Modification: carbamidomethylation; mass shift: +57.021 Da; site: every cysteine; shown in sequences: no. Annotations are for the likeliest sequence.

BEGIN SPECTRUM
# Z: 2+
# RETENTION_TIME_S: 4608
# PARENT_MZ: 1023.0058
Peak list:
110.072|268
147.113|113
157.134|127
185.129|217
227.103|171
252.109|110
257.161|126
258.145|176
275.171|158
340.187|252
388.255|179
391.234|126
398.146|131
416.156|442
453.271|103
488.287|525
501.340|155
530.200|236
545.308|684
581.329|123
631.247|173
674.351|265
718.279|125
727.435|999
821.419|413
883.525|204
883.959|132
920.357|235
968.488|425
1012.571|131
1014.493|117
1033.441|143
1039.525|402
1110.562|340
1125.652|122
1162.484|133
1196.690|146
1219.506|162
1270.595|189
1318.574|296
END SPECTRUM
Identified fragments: 727.435: y6, 416.156: b3, 1318.574: b12, 110.072: imm. H, 340.187: int. PEL, 530.200: b4, 920.357: b8, 185.129: int. AL, 883.525: y8, 388.255: y3, 258.145: y2-NH3, 631.247: b5, 227.103: int. PE, 1219.506: b11, 275.171: y2, 501.340: y4, 1196.690: y11, 1033.441: b9, 1162.484: b10, 883.959: y16++, 398.146: b3-H2O, 1012.571: y9, 157.134: int. AL-CO, 257.161: y2-H2O, 718.279: b6, 581.329: int. PELLQ, 1125.652: y10, 1014.493: precursor-NH3++, 147.113: y1, 252.109: int. HN, 453.271: int. PELL
Rank 1: DYHNTSMALEGVPELLQK - 0.99
Mass error: +1.7 ppm; Matched intensity: 65%; Bond coverage: 15 of 17; From protein: Ankyrin repeat domain-containing protein 13A (ANKRD13A, Q8IZ07); Position in protein: 98-115; Measured neutral mass: 2043.997 Da; Stretches of unproven order: D1-Y2, P13-E14

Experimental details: Sample from Homo sapiens. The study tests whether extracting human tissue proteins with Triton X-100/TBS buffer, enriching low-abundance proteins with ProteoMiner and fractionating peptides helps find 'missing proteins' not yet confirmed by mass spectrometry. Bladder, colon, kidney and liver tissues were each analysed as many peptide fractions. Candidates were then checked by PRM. The sample: material: bladder tissue; method: LC-MS/MS, Q Exactive HF. Protease: trypsin. Frag. method: HCD.